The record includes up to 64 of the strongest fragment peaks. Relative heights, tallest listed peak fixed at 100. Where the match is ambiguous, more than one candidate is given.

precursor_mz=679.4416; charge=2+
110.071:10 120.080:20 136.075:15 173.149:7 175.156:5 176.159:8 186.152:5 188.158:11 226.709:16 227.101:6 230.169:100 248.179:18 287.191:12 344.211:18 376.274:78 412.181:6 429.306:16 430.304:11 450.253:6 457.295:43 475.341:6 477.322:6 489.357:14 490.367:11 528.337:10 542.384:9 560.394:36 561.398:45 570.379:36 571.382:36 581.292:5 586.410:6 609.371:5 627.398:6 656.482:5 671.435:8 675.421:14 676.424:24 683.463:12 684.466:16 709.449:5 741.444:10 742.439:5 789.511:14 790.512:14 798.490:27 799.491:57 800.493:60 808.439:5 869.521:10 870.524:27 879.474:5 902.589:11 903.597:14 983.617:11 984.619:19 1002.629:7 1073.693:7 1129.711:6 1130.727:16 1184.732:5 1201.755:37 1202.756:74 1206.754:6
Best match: [TMT6plex]-GGLLIDAIK[TMT6plex]
Est. probability: 0.99
Competing matches: none
Modifications: a TMT 6/10/11-plex tag on the N-terminus and a TMT 6/10/11-plex tag on K9; Calculated mass: 1356.8746 Da; Precursor mass error: -4.4 ppm; Explained intensity: 35%; Observed mass: 1356.869 Da; Residues whose order the peaks leave open: none
Identified fragments:
110.071 10 ?
120.080 20 ?
136.075 15 ?
173.149 7 ?
175.156 5 ?
176.159 8 ?
186.152 5 ?
188.158 11 ?
226.709 16 ?
227.101 6 ?
230.169 100 intact tag
248.179 18 ?
287.191 12 b1
344.211 18 b2
376.274 78 y1
412.181 6 ?
429.306 16 ?
430.304 11 ?
450.253 6 ?
457.295 43 b3
475.341 6 ?
477.322 6 ?
489.357 14 y2
490.367 11 ?
528.337 10 ?
542.384 9 y3-H2O
560.394 36 y3
561.398 45 ?
570.379 36 b4
571.382 36 ?
581.292 5 ?
586.410 6 ?
609.371 5 ?
627.398 6 ?
656.482 5 ?
671.435 8 ?
675.421 14 y4
676.424 24 ?
683.463 12 b5
684.466 16 ?
709.449 5 ?
741.444 10 ?
742.439 5 ?
789.511 14 ?
790.512 14 ?
798.490 27 b6
799.491 57 ?
800.493 60 ?
808.439 5 ?
869.521 10 b7
870.524 27 ?
879.474 5 ?
902.589 11 ?
903.597 14 ?
983.617 11 ?
984.619 19 ?
1002.629 7 ?
1073.693 7 ?
1129.711 6 ?
1130.727 16 ?
1184.732 5 ?
1201.755 37 ?
1202.756 74 ?
1206.754 6 ?
Probable co-eluting peptide: [TMT6plex]-QAVVNPENTFFSVK[TMT6plex], charge 3, m/z 680.05; its peaks: 475.341 is y2 | 528.337 is b3 | 627.398 is b4 | 709.449 is y4 | 741.444 is b5

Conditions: The origin of the sample is Arabidopsis thaliana. Sample details: material: whole seedlings. Cleaved with trypsin. Mass spectrometer Q Exactive, fragmentation HCD.